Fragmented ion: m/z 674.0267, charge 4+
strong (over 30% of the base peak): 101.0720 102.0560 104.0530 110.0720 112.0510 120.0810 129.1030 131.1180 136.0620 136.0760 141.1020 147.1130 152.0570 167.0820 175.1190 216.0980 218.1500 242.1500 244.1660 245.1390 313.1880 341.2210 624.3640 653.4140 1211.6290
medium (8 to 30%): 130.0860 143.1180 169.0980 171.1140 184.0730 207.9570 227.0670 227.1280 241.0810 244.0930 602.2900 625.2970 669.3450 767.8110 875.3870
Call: LQAVEDQEMQDFDS[Phospho]EEDEEKAK
Reliability: 55%
Competing matches: anything else (confidence 45%)
Precursor neutral mass: 2692.078 Da
Assignments: y1 at 147.1130, y2 at 218.1500, b2 at 242.1500, b3 at 313.1880, y1-H2O at 129.1030, y1-NH3 at 130.0860, imm. Q at 101.0720, imm. E at 102.0560, imm. M at 104.0530, imm. F at 120.0810

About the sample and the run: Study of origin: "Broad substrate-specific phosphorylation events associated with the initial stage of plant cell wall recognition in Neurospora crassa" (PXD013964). The sample under study is from Neurospora crassa. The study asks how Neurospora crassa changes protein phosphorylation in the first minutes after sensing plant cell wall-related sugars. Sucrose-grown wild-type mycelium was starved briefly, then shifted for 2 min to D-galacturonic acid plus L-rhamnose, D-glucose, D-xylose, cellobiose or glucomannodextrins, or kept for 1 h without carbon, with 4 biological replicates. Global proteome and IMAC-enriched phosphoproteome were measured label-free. Mycelia lysed, reduced, alkylated, trypsin digested, C18 desalted; 200 µg peptides enriched for phosphopeptides by Fe3+-NTA IMAC; label-free LC-MS/MS on Q Exactive (HF) for global and phospho-proteome. The sample: strain: FGSC 2489; genotype: wild type; medium: Vogel's salts, pre-grown on 2% sucrose; treatment: D-galacturonic acid + L-rhamnose; dose: 1 mM each; time: 2 minute; extract: IMAC phosphopeptide enrichment. The enzyme used for digestion was trypsin.